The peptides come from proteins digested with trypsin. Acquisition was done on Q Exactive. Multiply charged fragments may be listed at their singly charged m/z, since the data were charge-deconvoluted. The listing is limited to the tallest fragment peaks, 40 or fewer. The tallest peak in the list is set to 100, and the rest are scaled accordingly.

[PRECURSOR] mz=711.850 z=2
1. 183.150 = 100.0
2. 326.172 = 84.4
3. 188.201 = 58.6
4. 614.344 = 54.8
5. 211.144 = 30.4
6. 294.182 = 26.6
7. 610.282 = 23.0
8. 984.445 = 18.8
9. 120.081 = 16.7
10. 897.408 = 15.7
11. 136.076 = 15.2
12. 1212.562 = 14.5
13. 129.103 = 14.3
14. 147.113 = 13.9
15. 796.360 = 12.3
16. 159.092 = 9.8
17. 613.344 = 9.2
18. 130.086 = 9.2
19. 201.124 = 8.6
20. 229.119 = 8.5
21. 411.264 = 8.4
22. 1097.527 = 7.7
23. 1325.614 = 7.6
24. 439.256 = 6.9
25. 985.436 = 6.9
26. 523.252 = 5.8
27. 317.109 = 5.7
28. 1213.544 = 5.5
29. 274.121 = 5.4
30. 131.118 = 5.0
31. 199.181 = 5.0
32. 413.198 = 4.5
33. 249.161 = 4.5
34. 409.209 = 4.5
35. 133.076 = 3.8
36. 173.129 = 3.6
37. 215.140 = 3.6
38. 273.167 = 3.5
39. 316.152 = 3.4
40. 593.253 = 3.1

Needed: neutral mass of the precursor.
A neutral mass of 1421.685 Da follows from (m/z − 1.00728) × 2.

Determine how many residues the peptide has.
Number of residues: 12.

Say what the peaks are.
  183.150 a2
  211.144 b2
  294.182 y2
  120.081 F immonium
  1212.562 y10
  129.103 y1-H2O
  147.113 y1
  159.092 W immonium
  130.086 y1-NH3
  985.436 y8
  409.209 y3

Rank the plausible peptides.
{"PLNLSSWSEDFK": "99%"}

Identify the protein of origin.
Homoserine dehydrogenase (DASC09_036520, A0AAV5QNE3, Saccharomycopsis crataegensis), residues 52 to 63.

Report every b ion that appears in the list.
b2.

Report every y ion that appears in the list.
y1, y2, y3, y8 and y10.

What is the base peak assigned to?
The peak at m/z 183.150 comes from a2, that is, the first 2 residues (PL), charge 1+, minus CO.